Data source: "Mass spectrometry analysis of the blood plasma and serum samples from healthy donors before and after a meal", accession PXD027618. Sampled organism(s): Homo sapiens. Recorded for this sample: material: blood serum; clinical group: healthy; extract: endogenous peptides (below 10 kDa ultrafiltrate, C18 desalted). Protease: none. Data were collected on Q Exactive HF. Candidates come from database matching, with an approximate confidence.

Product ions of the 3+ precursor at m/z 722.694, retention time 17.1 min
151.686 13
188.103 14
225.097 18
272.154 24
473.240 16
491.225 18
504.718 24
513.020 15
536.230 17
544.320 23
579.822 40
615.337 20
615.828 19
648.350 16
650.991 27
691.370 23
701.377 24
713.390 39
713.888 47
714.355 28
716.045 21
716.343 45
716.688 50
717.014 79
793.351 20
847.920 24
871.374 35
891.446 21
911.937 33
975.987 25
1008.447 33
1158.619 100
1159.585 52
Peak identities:
mz,ion
188.103,a2
225.097,internal-SH
473.240,b4
504.718,b9²⁺
544.320,y5
579.822,y11²⁺
648.350,y12²⁺
650.991,y18³⁺
691.370,y6
716.343,b7-H2O
716.688,p-H2O³⁺
717.014,p-NH3³⁺
871.374,b8
891.446,y8
911.937,y17²⁺
975.987,y18²⁺
1008.447,b9
1158.619,y11
Proposed sequence: NTKESSSHHPGIAEFPSRGK [90%]
Mods: none
Chemical formula: C92H144N30O31
Calculated monoisotopic mass: 2165.0614 Da
Intensity explained: 62%
Cleavages seen: 8 of 19
Source protein: Fibrinogen alpha chain (FGA, P02671)
Residues: 556-575
Taxon: Homo sapiens
Precursor neutral mass: 2165.060 Da
Stretches of unproven order: N1-T2, S5-H8, P10-I12, A13-E14, P16-K20